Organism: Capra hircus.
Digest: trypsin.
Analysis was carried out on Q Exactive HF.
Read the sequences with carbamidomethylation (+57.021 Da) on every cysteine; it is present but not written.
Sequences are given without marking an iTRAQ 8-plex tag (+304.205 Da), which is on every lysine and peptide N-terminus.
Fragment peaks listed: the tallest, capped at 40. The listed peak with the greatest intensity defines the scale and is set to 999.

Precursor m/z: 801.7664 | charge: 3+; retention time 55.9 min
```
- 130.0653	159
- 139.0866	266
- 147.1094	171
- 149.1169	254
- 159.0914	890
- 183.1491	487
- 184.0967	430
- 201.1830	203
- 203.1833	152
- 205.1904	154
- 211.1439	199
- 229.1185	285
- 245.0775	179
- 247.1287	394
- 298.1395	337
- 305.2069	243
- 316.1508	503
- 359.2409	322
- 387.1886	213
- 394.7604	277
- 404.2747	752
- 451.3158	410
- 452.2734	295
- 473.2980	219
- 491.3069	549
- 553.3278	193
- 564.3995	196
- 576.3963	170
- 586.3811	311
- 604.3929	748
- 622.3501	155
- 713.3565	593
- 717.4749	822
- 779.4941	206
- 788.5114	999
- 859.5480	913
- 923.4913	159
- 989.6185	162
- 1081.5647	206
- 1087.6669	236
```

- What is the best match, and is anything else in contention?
  FTCPLTGM[+15.9949]WPINTLK
Estimated probability: 99%

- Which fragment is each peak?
  159.0914,imm. W
713.3565,b3
451.3158,y1
452.2734,b1
779.4941,y4
1081.5647,b7
564.3995,y2
553.3278,b2
989.6185,y6
923.4913,b5

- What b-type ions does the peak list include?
  b1, b2, b3, b5 and b7.

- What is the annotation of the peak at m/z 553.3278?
  The m/z 553.3278 peak is b2, meaning the first 2 residues (FT), charge 1+.

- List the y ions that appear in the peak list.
  y1, y2, y4 and y6.